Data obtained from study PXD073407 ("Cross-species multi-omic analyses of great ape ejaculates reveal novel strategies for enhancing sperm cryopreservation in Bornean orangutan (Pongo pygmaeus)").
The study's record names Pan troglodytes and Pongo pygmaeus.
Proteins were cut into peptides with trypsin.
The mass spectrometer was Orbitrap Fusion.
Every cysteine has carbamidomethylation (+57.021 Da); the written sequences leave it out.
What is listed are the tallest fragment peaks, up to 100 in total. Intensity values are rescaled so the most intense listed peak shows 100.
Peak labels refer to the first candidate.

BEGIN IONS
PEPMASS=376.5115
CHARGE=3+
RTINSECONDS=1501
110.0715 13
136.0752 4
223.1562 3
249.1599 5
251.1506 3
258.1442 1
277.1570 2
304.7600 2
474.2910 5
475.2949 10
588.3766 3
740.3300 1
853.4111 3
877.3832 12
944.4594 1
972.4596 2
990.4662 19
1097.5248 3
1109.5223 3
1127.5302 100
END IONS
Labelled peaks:
mz,ion
877.3832,y7
990.4662,y8 +L
251.1506,b2 +HL
258.1442,y2-NH3
972.4596,y8-H2O
223.1562,a2
1127.5302,parent
110.0715,Imm-H
Rank 1: HLAELNHQK + a calcium ion in place of two protons (+37.947 Da) (site open) 0.40; else anything else 0.60